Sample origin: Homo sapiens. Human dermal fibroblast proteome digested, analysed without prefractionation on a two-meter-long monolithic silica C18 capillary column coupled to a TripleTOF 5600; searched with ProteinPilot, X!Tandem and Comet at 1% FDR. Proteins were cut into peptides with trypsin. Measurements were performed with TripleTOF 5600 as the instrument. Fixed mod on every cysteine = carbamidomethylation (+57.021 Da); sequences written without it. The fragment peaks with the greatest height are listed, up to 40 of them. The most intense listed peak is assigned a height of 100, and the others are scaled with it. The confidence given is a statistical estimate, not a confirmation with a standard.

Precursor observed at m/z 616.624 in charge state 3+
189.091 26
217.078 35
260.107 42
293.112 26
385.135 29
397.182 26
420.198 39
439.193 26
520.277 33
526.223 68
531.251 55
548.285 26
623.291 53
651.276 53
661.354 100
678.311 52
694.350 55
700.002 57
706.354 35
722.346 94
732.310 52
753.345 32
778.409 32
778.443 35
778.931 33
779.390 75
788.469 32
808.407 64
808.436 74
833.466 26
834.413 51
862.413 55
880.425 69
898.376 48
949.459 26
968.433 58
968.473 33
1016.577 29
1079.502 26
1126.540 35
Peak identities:
  661.354 y_6+
  808.407 y_7+
  968.433 y_8+
  1126.540 y_10+
  397.182 b_3+
  526.223 b_4+
  623.291 b_5+
  722.346 b_6+
  880.425 b_8+
  531.251 y_5-NH3+
  862.413 b_8-H2O+
  694.350 a_6+
Top candidate: [-17.0265]-QEREPVGTCFLQDGTK, 90%
Formula: C78H122N22O28S; Calculated monoisotopic mass: 1846.8520 Da; Explained intensity: 40%; Bond coverage: 7 of 15; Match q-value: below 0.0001; Observed mass: 1846.850 Da; Residues the ladder does not order: Q1-R3, G7-T8, L11-K16